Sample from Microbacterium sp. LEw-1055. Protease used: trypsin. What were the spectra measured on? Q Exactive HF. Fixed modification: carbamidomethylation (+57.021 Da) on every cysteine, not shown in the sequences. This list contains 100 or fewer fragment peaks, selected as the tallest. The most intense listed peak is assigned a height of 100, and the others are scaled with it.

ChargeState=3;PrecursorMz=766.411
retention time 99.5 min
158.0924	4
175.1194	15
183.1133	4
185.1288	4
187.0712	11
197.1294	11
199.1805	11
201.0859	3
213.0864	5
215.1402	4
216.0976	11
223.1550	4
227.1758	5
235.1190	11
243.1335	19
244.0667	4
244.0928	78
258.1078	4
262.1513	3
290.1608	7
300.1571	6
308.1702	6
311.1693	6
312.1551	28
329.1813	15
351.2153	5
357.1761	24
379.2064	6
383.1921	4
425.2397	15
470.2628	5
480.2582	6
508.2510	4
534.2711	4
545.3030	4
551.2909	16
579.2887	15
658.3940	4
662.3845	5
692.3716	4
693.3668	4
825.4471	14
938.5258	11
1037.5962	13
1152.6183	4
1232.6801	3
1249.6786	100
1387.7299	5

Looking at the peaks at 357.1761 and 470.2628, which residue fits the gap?
The gap comes to 113.0867. The residue that fits is leucine or isoleucine (L/I), residue mass 113.0841.

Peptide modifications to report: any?
Modifications to report: none.

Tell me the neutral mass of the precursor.
By the relation M = (m/z − 1.00728) × 3, M is 2296.211 Da.

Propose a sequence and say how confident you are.
GGELLAEAGLHPDVLYTSVLSR
Certainty: confident

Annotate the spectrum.
175.12 y1, 262.15 y2, 662.38 y6, 825.45 y7, 938.53 y8, 1037.60 y9, 1152.62 y10, 1249.68 y11, 244.09 b3, 357.18 b4, 470.26 b5, 158.09 y1-NH3, 216.10 a3, 329.18 a4, 185.13 int(LA), 187.07 int(GE), 199.18 int(LL-CO), 201.09 int(AE), 213.09 int(PD), 215.14 int(EL-CO), 227.18 int(LL), 235.12 int(HP), 243.13 int(EL), 258.11 int(EAG), 300.16 int(GEL), 308.17 int(GLH), 312.16 int(PDV), 379.21 int(AGLH), 425.24 int(PDVL)